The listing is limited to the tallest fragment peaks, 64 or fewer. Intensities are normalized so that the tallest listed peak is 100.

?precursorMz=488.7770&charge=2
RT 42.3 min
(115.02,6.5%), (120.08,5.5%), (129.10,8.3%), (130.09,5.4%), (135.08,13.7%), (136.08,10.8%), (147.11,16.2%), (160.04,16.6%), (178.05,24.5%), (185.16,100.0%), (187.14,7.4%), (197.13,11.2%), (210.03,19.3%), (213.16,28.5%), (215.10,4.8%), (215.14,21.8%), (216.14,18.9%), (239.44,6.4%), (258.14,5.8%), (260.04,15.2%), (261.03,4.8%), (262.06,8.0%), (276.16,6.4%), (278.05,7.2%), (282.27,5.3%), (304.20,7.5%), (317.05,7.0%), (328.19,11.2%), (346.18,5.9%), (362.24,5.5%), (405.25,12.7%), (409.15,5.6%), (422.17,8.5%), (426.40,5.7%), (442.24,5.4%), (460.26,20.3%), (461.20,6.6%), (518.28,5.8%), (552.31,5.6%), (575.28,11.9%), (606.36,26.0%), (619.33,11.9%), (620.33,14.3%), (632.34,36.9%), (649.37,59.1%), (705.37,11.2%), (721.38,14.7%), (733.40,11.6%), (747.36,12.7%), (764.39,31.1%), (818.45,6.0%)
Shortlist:
1. IVDPFTR(+0.98)K, probability 0.90
Modified residues: citrullination on R7
Chemical formula: C45H73N11O13
Theoretical neutral mass: 975.5389 Da
Intensity explained: 48%
Cleavages seen: 6 of 7
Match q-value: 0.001
Neutral mass: 975.539 Da
Order not fixed by the main ion series: I1-V2
Assignments: 147.11 -> y(1)+ +K | 304.20 -> y(2)+ +R(+0.98) | 405.25 -> y(3)+ +T | 552.31 -> y(4)+ +F | 649.37 -> y(5)+ +P | 764.39 -> y(6)+ +D | 213.16 -> b(2)+ +IV | 328.19 -> b(3)+ +D | 129.10 -> y(1)-H2O+ | 130.09 -> y(1)-NH3+ | 632.34 -> y(5)-NH3+ | 747.36 -> y(6)-NH3+ | 185.16 -> a(2)+ | 215.10 -> internal VD | 346.18 -> internal PFT | 120.08 -> immonium F

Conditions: Digestion: trypsin. How were the spectra acquired? On Q Exactive, using HCD.